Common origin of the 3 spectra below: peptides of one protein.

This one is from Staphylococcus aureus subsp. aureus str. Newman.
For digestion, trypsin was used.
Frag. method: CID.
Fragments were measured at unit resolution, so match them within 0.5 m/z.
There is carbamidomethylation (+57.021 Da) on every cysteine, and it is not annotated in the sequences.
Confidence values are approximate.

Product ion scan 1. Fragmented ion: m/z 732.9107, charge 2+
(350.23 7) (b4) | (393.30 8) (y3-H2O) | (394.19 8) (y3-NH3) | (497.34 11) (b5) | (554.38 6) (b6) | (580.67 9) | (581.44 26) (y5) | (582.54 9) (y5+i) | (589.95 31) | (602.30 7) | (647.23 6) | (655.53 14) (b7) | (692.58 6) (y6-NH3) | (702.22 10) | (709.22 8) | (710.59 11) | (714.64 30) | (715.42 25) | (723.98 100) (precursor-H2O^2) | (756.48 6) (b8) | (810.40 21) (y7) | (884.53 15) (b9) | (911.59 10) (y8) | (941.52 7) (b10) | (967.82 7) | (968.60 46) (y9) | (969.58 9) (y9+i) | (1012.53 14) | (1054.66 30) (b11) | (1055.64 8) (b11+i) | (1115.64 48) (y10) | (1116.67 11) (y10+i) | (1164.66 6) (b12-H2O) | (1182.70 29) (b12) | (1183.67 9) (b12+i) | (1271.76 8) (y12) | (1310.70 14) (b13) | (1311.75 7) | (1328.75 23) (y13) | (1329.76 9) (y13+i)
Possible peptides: {"K(+8.01)GGVFGTTQGLQQK(+8.01)": "99%"}

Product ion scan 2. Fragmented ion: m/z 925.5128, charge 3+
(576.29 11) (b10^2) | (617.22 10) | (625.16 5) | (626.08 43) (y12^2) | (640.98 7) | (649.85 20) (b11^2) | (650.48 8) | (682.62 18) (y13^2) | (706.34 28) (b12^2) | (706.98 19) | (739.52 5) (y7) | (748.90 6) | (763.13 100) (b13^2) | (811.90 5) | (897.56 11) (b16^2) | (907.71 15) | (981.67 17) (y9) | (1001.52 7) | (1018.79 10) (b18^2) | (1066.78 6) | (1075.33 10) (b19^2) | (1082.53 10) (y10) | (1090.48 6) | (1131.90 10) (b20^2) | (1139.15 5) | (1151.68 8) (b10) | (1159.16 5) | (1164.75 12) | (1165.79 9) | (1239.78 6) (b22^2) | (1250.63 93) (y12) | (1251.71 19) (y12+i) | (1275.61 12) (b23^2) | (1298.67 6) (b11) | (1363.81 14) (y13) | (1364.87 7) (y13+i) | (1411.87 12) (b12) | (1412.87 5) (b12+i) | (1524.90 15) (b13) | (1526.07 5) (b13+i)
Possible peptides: {"R(+10.01)PIAEIQFADFILPATNQIISEAAK(+8.01)": "99%"}

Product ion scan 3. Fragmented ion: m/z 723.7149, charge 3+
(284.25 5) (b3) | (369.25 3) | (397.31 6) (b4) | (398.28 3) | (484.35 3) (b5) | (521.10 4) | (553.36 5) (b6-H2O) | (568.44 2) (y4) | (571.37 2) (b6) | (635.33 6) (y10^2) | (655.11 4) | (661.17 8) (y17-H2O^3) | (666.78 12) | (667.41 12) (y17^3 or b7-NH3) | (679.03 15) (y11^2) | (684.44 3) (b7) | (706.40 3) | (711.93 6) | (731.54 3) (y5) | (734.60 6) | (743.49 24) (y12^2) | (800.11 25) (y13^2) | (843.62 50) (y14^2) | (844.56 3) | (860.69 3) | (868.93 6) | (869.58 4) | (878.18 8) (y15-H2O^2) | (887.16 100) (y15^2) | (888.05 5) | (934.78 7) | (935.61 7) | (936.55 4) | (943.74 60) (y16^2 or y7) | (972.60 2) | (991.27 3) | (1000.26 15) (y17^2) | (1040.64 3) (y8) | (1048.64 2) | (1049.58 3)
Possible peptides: {"GLLLSSIESNDPVLYFEHK(+8.01)": "99%"}

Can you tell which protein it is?
Pyruvate dehydrogenase E1 component subunit beta (NWMN_1422, A0A0H3KGN6).

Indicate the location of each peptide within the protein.
KGGVFGTTQGLQQK (34-47), RPIAEIQFADFILPATNQIISEAAK (76-100), GLLLSSIESNDPVLYFEHK (156-174).

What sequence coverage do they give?
The protein has 327 residues and they cover 58 of them (18%).